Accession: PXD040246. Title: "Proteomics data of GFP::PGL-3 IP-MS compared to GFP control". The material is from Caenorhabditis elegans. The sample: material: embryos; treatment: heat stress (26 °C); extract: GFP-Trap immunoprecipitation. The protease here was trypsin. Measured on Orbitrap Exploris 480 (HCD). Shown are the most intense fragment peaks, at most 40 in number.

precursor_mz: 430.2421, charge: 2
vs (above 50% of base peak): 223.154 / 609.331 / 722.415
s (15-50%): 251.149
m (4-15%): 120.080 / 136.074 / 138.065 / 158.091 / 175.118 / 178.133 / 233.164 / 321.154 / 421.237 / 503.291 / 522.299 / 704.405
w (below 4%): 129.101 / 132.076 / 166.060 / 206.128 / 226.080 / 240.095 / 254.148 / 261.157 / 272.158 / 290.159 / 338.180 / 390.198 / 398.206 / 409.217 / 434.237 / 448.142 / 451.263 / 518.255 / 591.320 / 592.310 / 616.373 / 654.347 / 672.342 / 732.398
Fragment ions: 136.07 -> immonium Y, 158.09 -> y1-NH3, 175.12 -> y1, 223.15 -> a2, 251.15 -> b2, 254.15 -> internal LSA-H2O, 272.16 -> internal LSA, 321.15 -> y2-NH3, 338.18 -> b3, 409.22 -> b4, 421.24 -> parent-H2O²⁺, 434.24 -> y3-NH3, 451.26 -> y3, 522.30 -> b5, 591.32 -> y5-H2O, 592.31 -> y5-NH3, 609.33 -> y5, 704.41 -> y6-H2O, 722.42 -> y6
Candidate: HLSALYR
Estimated confidence: 0.99
Elemental formula: C39H62N12O10; Calculated monoisotopic mass: 858.4712 Da; Precursor error: -1.8 ppm; Cleavages seen: 6 of 6; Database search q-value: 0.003; Protein: Vitellogenin-6 (vit-6, P18948); Measured neutral mass: 858.470 Da; Termini: one end was not made by the enzyme; Residues the ladder does not order: none